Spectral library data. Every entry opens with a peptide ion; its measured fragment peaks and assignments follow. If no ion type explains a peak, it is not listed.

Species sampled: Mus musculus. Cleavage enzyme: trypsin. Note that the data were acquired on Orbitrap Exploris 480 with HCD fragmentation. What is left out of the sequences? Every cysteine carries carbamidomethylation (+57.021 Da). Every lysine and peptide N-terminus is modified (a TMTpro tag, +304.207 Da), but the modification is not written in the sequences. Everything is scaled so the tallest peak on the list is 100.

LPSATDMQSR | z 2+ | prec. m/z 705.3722
BEGIN PEAKS
• [101.0710, 5%] = Imm-Q
• [104.0530, 7%] = Imm-M
• [112.0870, 5%] = Imm-R-NH3
• [158.0925, 8%] = y(1)-NH3
• [175.1190, 26%] = y(1)
• [238.1185, 3%] = int. PSA-H2O
• [245.1245, 5%] = y(2)-NH3
• [256.1293, 3%] = int. PSA
• [260.1062, 3%] = int. MQ
• [262.1509, 5%] = y(2)
• [305.2144, 49%] = cleaved tag
• [357.1764, 4%] = int. PSAT
• [373.1832, 4%] = y(3)-NH3
• [390.2093, 5%] = y(3)
• [390.3034, 39%] = a(1)
• [418.2983, 65%] = b(1)
• [472.2036, 16%] = int. PSATD
• [521.2500, 78%] = y(4)
• [602.3826, 5%] = b(3)
• [603.2438, 4%] = int. PSATDM
• [636.2767, 5%] = y(5)
• [673.4210, 6%] = b(4)
• [737.3270, 4%] = y(6)
• [808.3617, 6%] = y(7)
• [889.4949, 19%] = b(6)
• [895.3928, 6%] = y(8)
• [974.4359, 8%] = y(9)-H2O
• [975.4203, 14%] = y(9)-NH3
• [992.4470, 100%] = y(9)
• [1020.5333, 4%] = b(7)
END PEAKS
Estimated probability: 99%

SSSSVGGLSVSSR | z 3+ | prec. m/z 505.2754
BEGIN PEAKS
• [112.0870, 4%] = Imm-R-NH3
• [143.1179, 10%] = int. GL-CO
• [157.0972, 3%] = int. VG
• [158.0924, 12%] = y(1)-NH3
• [159.1128, 21%] = int. SV-CO
• [171.1127, 4%] = int. GL
• [175.0713, 4%] = int. SS
• [175.1189, 24%] = y(1)
• [187.1077, 9%] = int. SV
• [201.1233, 5%] = int. LS
• [228.1342, 5%] = int. GGL
• [245.1244, 9%] = y(2)-NH3
• [258.1446, 4%] = int. GLS
• [262.1510, 7%] = y(2)
• [274.1394, 3%] = int. SSV
• [305.2143, 7%] = cleaved tag
• [315.1660, 6%] = int. GGLS
• [332.1563, 16%] = y(3)-NH3
• [349.1828, 26%] = y(3)
• [392.2462, 18%] = b(1)
• [448.2511, 26%] = y(4)
• [461.2674, 5%] = b(2)-H2O
• [479.2783, 17%] = b(2)
• [517.2729, 6%] = y(5)-H2O
• [518.2559, 3%] = y(5)-NH3
• [535.2833, 86%] = y(5)
• [538.3156, 7%] = a(3)
• [548.2999, 25%] = b(3)-H2O
• [566.3102, 30%] = b(3)
• [625.3475, 24%] = a(4)
• [635.3318, 62%] = b(4)-H2O
• [648.3671, 13%] = y(6)
• [653.3423, 78%] = b(4)
• [705.3884, 28%] = y(7)
• [724.4158, 6%] = a(5)
• [734.4007, 3%] = b(5)-H2O
• [744.4002, 8%] = y(8)-H2O
• [745.3856, 4%] = y(8)-NH3
• [752.4098, 7%] = b(5)
• [762.4100, 100%] = y(8)
• [809.4318, 9%] = b(6)
• [838.4572, 3%] = a(7)
• [861.4779, 7%] = y(9)
• [866.4534, 24%] = b(7)
END PEAKS
Estimated probability: 99%

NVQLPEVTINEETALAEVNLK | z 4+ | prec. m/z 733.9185
BEGIN PEAKS
• [101.0710, 8%] = Imm-Q
• [102.0551, 11%] = Imm-E
• [173.0921, 4%] = int. TA
• [183.1128, 5%] = int. VT-H2O
• [199.1077, 10%] = int. PE-CO
• [200.1393, 4%] = int. VQ-CO
• [201.0870, 8%] = int. AE
• [201.1233, 5%] = int. VT
• [214.1186, 4%] = int. VN
• [227.1026, 34%] = int. PE
• [228.1343, 7%] = int. VQ
• [244.0928, 10%] = int. NE
• [305.2144, 7%] = cleaved tag
• [326.1710, 15%] = int. PEV
• [373.1352, 5%] = int. NEE
• [419.2573, 44%] = b(1)
• [427.2186, 10%] = int. PEVT
• [451.3199, 71%] = y(1)
• [490.3311, 6%] = a(2)
• [518.3259, 33%] = b(2)
• [540.3018, 4%] = int. PEVTI
• [564.4042, 26%] = y(2)
• [618.3898, 8%] = a(3)
• [646.3843, 100%] = b(3)
• [661.4214, 6%] = y(3)-NH3
• [678.4469, 44%] = y(3)
• [731.4731, 10%] = a(4)
• [759.4683, 95%] = b(4)
• [777.5151, 15%] = y(4)
• [906.5582, 11%] = y(5)
• [960.5674, 4%] = y(6)-NH3
• [977.5952, 13%] = y(6)
• [985.5640, 13%] = b(6)
• [1084.6322, 7%] = b(7)
• [1090.6802, 6%] = y(7)
• [1167.6700, 6%] = b(8)-H2O
• [1185.6790, 4%] = b(8)
END PEAKS
Estimated probability: 99%

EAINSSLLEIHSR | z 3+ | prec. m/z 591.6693
BEGIN PEAKS
• [110.0714, 56%] = Imm-H
• [158.0925, 6%] = y(1)-NH3
• [173.1284, 6%] = int. SL-CO
• [175.1190, 26%] = y(1)
• [184.0716, 13%] = int. NS-H2O
• [200.1086, 6%] = y(3)²⁺
• [201.1233, 4%] = int. SL
• [202.0821, 5%] = int. NS
• [215.1389, 5%] = int. LE-CO
• [225.0983, 8%] = int. HS
• [243.1339, 6%] = int. LE
• [251.1503, 8%] = int. IH
• [262.1508, 15%] = y(2)
• [305.2143, 14%] = cleaved tag
• [380.1929, 5%] = int. EIH
• [382.1831, 14%] = y(3)-NH3
• [399.2097, 20%] = y(3)
• [406.2620, 18%] = a(1)
• [434.2570, 36%] = b(1)
• [477.2991, 8%] = a(2)
• [505.2941, 100%] = b(2)
• [512.2940, 33%] = y(4)
• [618.3780, 68%] = b(3)
• [623.3240, 6%] = y(5)-H2O
• [624.3089, 4%] = y(5)-NH3
• [641.3367, 46%] = y(5)
• [732.4210, 21%] = b(4)
• [737.3923, 4%] = y(6)-NH3
• [754.4203, 58%] = y(6)
• [801.4436, 9%] = b(5)-H2O
• [819.4523, 8%] = b(5)
• [867.5050, 25%] = y(7)
• [888.4749, 19%] = b(6)-H2O
• [889.4667, 7%] = b(6)-NH3
• [906.4848, 11%] = b(6)
• [954.5363, 15%] = y(8)
• [1041.5699, 13%] = y(9)
• [1155.6110, 10%] = y(10)
END PEAKS
Estimated probability: 90%

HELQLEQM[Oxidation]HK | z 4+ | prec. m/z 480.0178
BEGIN PEAKS
• [101.0711, 37%] = Imm-Q
• [102.0551, 64%] = Imm-E
• [110.0714, 100%] = Imm-H
• [214.1551, 8%] = int. LQ-CO
• [221.6403, 70%] = b(1)²⁺
• [242.1500, 13%] = int. LQ
• [286.1616, 64%] = b(2)²⁺
• [294.6931, 31%] = y(2)²⁺
• [305.2145, 38%] = cleaved tag
• [342.7033, 21%] = b(3)²⁺
• [353.1822, 9%] = int. ELQ-H2O
• [371.1925, 12%] = int. ELQ
• [397.7284, 9%] = b(4)-H2O²⁺
• [406.7329, 50%] = b(4)²⁺
• [414.2783, 25%] = a(1)
• [442.2734, 89%] = b(1)
• [451.3201, 74%] = y(1)
• [463.2752, 10%] = b(5)²⁺
• [521.3054, 9%] = y(6)-CH4SO²⁺
• [527.7959, 10%] = b(6)²⁺
• [543.3209, 7%] = a(2)
• [553.3034, 8%] = y(6)²⁺
• [571.3163, 45%] = b(2)
• [588.3793, 36%] = y(2)
• [671.4206, 12%] = y(3)-CH4SO
• [684.4001, 22%] = b(3)
• [812.4592, 7%] = b(4)
END PEAKS
Estimated probability: 99%